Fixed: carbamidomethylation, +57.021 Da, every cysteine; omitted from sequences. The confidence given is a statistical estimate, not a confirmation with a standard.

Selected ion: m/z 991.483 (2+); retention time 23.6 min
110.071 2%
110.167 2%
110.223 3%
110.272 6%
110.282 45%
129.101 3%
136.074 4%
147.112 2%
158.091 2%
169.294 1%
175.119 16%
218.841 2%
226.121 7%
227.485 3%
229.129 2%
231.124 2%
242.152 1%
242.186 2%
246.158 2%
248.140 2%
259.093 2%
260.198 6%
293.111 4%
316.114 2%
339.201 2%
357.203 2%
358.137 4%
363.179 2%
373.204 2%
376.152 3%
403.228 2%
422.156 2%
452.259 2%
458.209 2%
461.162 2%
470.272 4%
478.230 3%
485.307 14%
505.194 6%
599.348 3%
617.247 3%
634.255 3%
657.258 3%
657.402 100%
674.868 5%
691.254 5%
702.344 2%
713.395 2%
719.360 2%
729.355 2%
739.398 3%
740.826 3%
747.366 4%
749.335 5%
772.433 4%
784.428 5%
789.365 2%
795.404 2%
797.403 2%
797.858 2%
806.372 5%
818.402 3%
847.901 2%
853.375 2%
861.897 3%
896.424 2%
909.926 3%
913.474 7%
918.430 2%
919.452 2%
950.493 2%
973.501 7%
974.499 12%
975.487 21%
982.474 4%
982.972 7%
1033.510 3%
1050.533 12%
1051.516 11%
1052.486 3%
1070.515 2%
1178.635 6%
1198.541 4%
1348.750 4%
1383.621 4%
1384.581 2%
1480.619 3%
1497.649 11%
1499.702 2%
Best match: (-17.03)-QTYEEGLKHEANNPQLK
Certainty: firm
Elemental formula: C86H132N24O30
Backbone bonds with an ion: 14 of 16
Measured neutral mass: 1980.951 Da
Peaks accounted for:
110.07 imm. H
129.10 y1-H2O+
136.07 imm. Y
147.11 y1+
242.19 y2-H2O+
260.20 y2+
316.11 int(EEG)
339.20 int(PQL)
358.14 b3-H2O+
376.15 b3+
422.16 int(YEE)
458.21 b8-NH3++
485.31 y4+
505.19 b4+
599.35 y5+
674.87 y12++
691.25 b6+
713.40 y6+
739.40 y13++
740.83 b13-NH3++
749.34 b13++
784.43 y7+
795.40 y14-NH3++
797.86 b14++
853.38 b15-NH3++
861.90 b15++
909.93 b16-NH3++
913.47 y8+
918.43 b16++
982.47 precursor-H2O++
982.97 precursor-NH3++
1033.51 y9-NH3+
1050.53 y9+
1052.49 b9-NH3+
1178.64 y10+
1198.54 b10+
1348.75 y12+
1383.62 b12+
1480.62 b13-NH3+
1497.65 b13+

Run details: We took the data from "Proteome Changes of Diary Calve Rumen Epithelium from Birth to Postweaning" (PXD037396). Species of origin: Bos taurus. The peptides come from proteins digested with trypsin. MS instrument: Q Exactive HF | fragmentation: HCD.